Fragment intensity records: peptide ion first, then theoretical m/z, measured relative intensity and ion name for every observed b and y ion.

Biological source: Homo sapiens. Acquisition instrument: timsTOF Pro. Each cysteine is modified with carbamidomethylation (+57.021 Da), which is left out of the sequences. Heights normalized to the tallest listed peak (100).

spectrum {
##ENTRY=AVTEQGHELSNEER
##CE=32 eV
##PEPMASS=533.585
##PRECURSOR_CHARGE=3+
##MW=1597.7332
(304.162,95.1) "y2"
(507.236,81.3) "y8^2+"
(526.754,82.1) "b10^2+"
(535.747,21.1) "y9^2+"
(547.247,55.3) "y4"
(599.776,93.5) "y10^2+"
(634.279,85.4) "y5"
(714.821,100.0) "y12^2+"
(747.363,51.2) "y6"
(876.406,78.9) "y7"
(1013.465,31.7) "y8"
(1070.486,82.9) "y9"
(1198.545,48.8) "y10"
}

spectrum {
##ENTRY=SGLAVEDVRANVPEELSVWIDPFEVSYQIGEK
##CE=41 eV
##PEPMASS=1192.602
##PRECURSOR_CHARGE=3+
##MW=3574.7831
(258.145,74.6) "b3"
(333.177,80.8) "y3"
(654.849,46.1) "b13^2+"
(737.383,16.1) "y6"
(762.883,44.6) "y13^2+"
(783.892,57.7) "b15^2+"
(824.415,59.2) "y7"
(840.434,52.3) "b16^2+"
(855.922,35.4) "y14^2+"
(883.950,79.2) "b17^2+"
(933.484,100.0) "b18^2+"
(948.973,70.0) "y16^2+"
(1026.523,43.1) "b19^2+"
(1083.066,80.0) "b20^2+"
(1140.579,71.5) "b21^2+"
(1296.647,68.5) "y11"
(1411.674,50.8) "y12"
}

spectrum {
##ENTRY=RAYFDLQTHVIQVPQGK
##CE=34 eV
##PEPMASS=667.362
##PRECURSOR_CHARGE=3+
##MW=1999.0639
(429.246,25.0) "y4"
(503.296,64.4) "y9^2+"
(528.314,43.1) "y5"
(566.780,60.1) "b9^2+"
(616.315,47.9) "b10^2+"
(653.304,31.9) "b5"
(656.373,23.9) "y6"
(672.857,100.0) "b11^2+"
(674.391,25.0) "y12^2+"
(731.904,41.0) "y13^2+"
(736.886,46.3) "b12^2+"
(769.457,16.5) "y7"
(786.420,26.6) "b13^2+"
(868.525,41.0) "y8"
(886.970,45.2) "y15^2+"
(894.447,41.5) "b7"
(995.495,20.2) "b8"
(1005.584,21.8) "y9"
}

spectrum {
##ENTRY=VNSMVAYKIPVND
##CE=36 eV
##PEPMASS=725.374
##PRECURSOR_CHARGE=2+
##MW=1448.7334
(248.088,76.2) "y2"
(301.151,69.0) "b3"
(432.191,64.3) "b4"
(444.209,37.3) "y4"
(531.260,37.3) "b5"
(557.293,56.3) "y5"
(685.388,100.0) "y6"
(848.451,34.1) "y7"
(919.488,44.4) "y8"
(1006.539,67.5) "b9"
(1018.557,37.3) "y9"
(1103.592,40.5) "b10"
(1149.597,41.3) "y10"
(1236.629,36.5) "y11"
(1316.703,7.1) "b12"
}

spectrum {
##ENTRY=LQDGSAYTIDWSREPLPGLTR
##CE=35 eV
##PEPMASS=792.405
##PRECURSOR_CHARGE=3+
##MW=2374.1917
(242.150,80.0) "b2"
(501.230,59.2) "b5"
(572.267,50.8) "b6"
(656.409,43.8) "y6"
(713.875,65.4) "y12^2+"
(753.462,51.6) "y7"
(820.941,41.5) "y14^2+"
(882.504,69.2) "y8"
(902.473,100.0) "y15^2+"
(937.992,66.2) "y16^2+"
(981.508,8.5) "y17^2+"
(1010.018,57.7) "y18^2+"
(1067.532,98.4) "y19^2+"
(1131.561,57.7) "y20^2+"
}

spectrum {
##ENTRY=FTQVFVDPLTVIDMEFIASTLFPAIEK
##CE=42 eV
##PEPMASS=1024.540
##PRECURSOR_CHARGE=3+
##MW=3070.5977
(476.250,78.7) "b4"
(557.329,60.7) "y5"
(623.319,100.0) "b5"
(704.398,97.8) "y6"
(722.387,55.1) "b6"
(817.482,78.7) "y7"
(837.414,94.4) "b7"
(918.529,77.5) "y8"
(1005.562,64.1) "y9"
(1076.599,84.3) "y10"
(1189.683,97.8) "y11"
(1336.751,31.5) "y12"
}

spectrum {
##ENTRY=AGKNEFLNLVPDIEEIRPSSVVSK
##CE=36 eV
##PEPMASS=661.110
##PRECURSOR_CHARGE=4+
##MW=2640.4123
(333.213,58.5) "y3"
(615.838,100.0) "y11^2+"
(647.315,76.3) "b6"
(672.380,50.4) "y12^2+"
(703.398,45.9) "y7"
(729.894,68.2) "y13^2+"
(760.399,66.7) "b7"
(778.420,55.6) "y14^2+"
(874.442,61.5) "b8"
(972.584,31.9) "y9"
(987.526,62.9) "b9"
}

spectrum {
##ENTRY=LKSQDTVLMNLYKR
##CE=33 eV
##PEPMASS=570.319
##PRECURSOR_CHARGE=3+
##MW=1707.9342
(242.186,37.2) "b2"
(466.277,28.2) "y3"
(518.802,100.0) "y8^2+"
(572.304,24.4) "b5"
(579.361,45.5) "y4"
(673.352,41.0) "b6"
(690.869,50.0) "y11^2+"
(693.404,48.1) "y5"
(772.420,72.4) "b7"
(824.445,45.5) "y6"
(885.504,35.9) "b8"
(937.529,25.6) "y7"
}

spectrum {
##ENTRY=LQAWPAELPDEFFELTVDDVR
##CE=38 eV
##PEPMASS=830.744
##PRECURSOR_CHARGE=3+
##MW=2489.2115
(313.187,53.3) "b3"
(499.266,56.2) "b4"
(704.357,100.0) "y6"
(817.441,57.1) "y7"
(909.483,65.7) "b8"
(946.484,19.0) "y8"
(996.483,51.4) "y17^2+"
(1093.552,36.2) "y9"
(1250.605,97.1) "b11"
}

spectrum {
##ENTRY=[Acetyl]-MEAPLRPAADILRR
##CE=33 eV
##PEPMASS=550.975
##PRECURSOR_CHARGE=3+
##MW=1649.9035
(279.198,100.0) "y4^2+"
(372.230,81.4) "y6^2+"
(374.138,47.4) "b3"
(639.394,62.8) "y11^2+"
(672.415,35.9) "y5"
(674.912,91.0) "y12^2+"
(739.434,6.4) "y13^2+"
(814.489,20.5) "y7"
(911.542,53.9) "y8"
(1094.530,34.0) "b10"
}

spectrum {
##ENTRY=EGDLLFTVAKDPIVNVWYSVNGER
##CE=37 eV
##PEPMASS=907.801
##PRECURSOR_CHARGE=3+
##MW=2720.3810
(302.098,42.8) "b3"
(304.162,24.9) "y2"
(361.183,48.4) "y3"
(412.698,33.7) "y7^2+"
(415.182,67.4) "b4"
(475.226,79.6) "y4"
(505.738,24.9) "y8^2+"
(528.266,65.3) "b5"
(555.272,27.7) "y9^2+"
(574.294,25.3) "y5"
(595.309,31.9) "b11^2+"
(612.294,33.7) "y10^2+"
(643.835,77.2) "b12^2+"
(661.326,81.4) "y6"
(661.828,12.6) "y11^2+"
(675.335,49.1) "b6"
(700.377,35.8) "b13^2+"
(749.911,50.2) "b14^2+"
(766.896,49.1) "y13^2+"
(776.383,15.4) "b7"
(806.933,77.5) "b15^2+"
(824.390,51.6) "y7"
(824.410,30.5) "y14^2+"
(856.467,64.9) "b16^2+"
(875.451,23.5) "b8"
(888.457,29.1) "y15^2+"
(923.976,29.8) "y16^2+"
(946.488,22.1) "b9"
(949.507,57.2) "b17^2+"
(973.510,19.7) "y17^2+"
(1010.469,100.0) "y8"
(1024.034,65.6) "y18^2+"
(1031.038,37.5) "b18^2+"
(1074.554,21.4) "b19^2+"
(1074.583,18.9) "b10"
(1097.568,40.4) "y19^2+"
(1109.537,24.9) "y9"
(1154.110,24.6) "y20^2+"
(1189.610,12.3) "b11"
(1223.580,27.0) "y10"
(1322.649,27.0) "y11"
(1399.747,19.7) "b13"
(1498.815,38.9) "b14"
(1532.786,19.7) "y13"
}

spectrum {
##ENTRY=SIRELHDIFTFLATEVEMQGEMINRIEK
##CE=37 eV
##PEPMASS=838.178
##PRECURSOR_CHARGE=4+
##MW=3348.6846
(276.155,56.1) "y2"
(426.222,77.3) "b7^2+"
(482.764,100.0) "b8^2+"
(556.298,92.4) "b9^2+"
(599.351,62.9) "b5"
(606.822,50.8) "b10^2+"
(659.383,48.5) "y5"
(674.839,62.1) "y11^2+"
(680.356,62.9) "b11^2+"
(736.410,37.1) "b6"
(736.898,56.1) "b12^2+"
(739.361,80.3) "y12^2+"
(772.417,60.6) "b13^2+"
(788.895,84.9) "y13^2+"
(822.941,94.7) "b14^2+"
(851.437,41.7) "b7"
(853.416,33.3) "y14^2+"
(887.462,59.9) "b15^2+"
(903.508,44.7) "y7"
(903.940,90.9) "y15^2+"
(939.458,81.1) "y16^2+"
(964.521,59.1) "b8"
(996.000,82.6) "y17^2+"
(1069.535,55.3) "y18^2+"
(1089.572,22.7) "y9"
(1120.058,36.4) "y19^2+"
(1193.593,62.9) "y20^2+"
(1212.637,50.0) "b10"
(1217.631,37.9) "y10"
(1307.648,87.1) "y22^2+"
(1472.790,42.4) "b12"
(1477.714,46.2) "y12"
}

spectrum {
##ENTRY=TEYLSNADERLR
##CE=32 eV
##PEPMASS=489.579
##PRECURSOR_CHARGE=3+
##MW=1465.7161
(287.177,100.0) "y4^2+"
(380.209,90.1) "y6^2+"
(437.230,6.0) "y7^2+"
(480.746,56.3) "y8^2+"
(537.289,67.5) "y9^2+"
(573.347,34.4) "y4"
(590.267,55.0) "b10^2+"
(618.820,85.4) "y10^2+"
(683.341,68.9) "y11^2+"
(688.374,55.0) "y5"
(759.411,45.0) "y6"
(960.486,53.0) "y8"
(1073.570,24.5) "y9"
}

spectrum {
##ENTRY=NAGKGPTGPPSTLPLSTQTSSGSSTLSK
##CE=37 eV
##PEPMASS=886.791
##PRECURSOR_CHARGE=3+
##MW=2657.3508
(448.277,88.1) "y4"
(592.294,81.3) "y12^2+"
(622.341,82.2) "y6"
(626.326,100.0) "b7"
(638.338,53.4) "b14^2+"
(679.362,8.5) "y7"
(683.347,79.6) "b8"
(738.396,86.4) "b16^2+"
(740.878,68.7) "y15^2+"
(766.394,9.3) "y8"
(780.400,65.2) "b9"
(788.920,92.4) "b17^2+"
(852.949,84.8) "b18^2+"
(853.426,72.0) "y9"
(954.474,7.6) "y10"
(1065.532,55.1) "b12"
(1067.547,95.8) "y22^2+"
(1178.616,22.0) "b13"
(1183.580,42.4) "y12"
(1237.143,52.5) "y26^2+"
(1270.612,28.8) "y13"
(1383.696,30.5) "y14"
(1480.749,53.4) "y15"
}